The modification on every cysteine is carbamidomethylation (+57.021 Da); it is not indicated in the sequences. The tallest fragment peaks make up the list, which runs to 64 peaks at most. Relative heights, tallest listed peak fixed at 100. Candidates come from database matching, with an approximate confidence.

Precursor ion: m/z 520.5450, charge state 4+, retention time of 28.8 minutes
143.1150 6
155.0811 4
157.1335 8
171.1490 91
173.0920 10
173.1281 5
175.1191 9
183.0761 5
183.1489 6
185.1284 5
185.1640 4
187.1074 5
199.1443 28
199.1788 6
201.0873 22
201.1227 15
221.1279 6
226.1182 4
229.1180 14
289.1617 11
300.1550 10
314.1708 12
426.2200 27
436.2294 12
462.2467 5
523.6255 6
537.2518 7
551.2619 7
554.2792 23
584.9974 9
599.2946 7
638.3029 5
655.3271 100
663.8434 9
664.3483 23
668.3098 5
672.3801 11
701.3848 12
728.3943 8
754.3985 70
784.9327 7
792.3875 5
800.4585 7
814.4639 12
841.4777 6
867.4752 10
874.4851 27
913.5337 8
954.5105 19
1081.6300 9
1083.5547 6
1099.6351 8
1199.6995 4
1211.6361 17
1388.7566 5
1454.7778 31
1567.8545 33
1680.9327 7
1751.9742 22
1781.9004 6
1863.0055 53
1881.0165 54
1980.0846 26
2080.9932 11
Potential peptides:
#1 VVEAIIKDKESIVTQHNR - 99%
Modifications: none | Backbone bonds with an ion: 16 of 17 | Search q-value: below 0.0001 | Source protein: Sorting nexin MVP1 (SMACR_02076, A0A8S8ZVA5) | Taxon: Sordaria macrospora | Stretches of unproven order: D8-K9
Interpreted peaks: 655.3271 is y5, 171.1490 is a2, 754.3985 is y6, 1881.0165 is y16, 1863.0055 is y16-H2O, 1567.8545 is y13, 1454.7778 is y12, 199.1443 is b2, 426.2200 is y3, 1980.0846 is y17, 554.2792 is y4, 1751.9742 is y15, 201.0873 is internal EA, 954.5105 is y8, 201.1227 is internal SI, 229.1180 is internal VE, 314.1708 is internal EAI, 289.1617 is y2, 867.4752 is y7, 300.1550 is internal VEA, 173.0920 is internal EA-CO, 663.8434 is y11++, 175.1191 is y1, 157.1335 is internal AI-CO, 1680.9327 is y14, 537.2518 is y4-NH3, 1083.5547 is y9, 638.3029 is y5-NH3, 183.0761 is internal EA-H2O, 173.1281 is internal SI-CO, 185.1284 is internal AI

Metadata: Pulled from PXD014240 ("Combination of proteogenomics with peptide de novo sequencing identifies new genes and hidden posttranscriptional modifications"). Derived from Sordaria macrospora. Experimental condition: strain: R19027 (wild type); genotype: wild type; genome: PRJNA391581; material: mycelium; time: 7 days; medium: BMM liquid medium; method: trypsin digestion, pH 8. The proteins were cleaved with trypsin.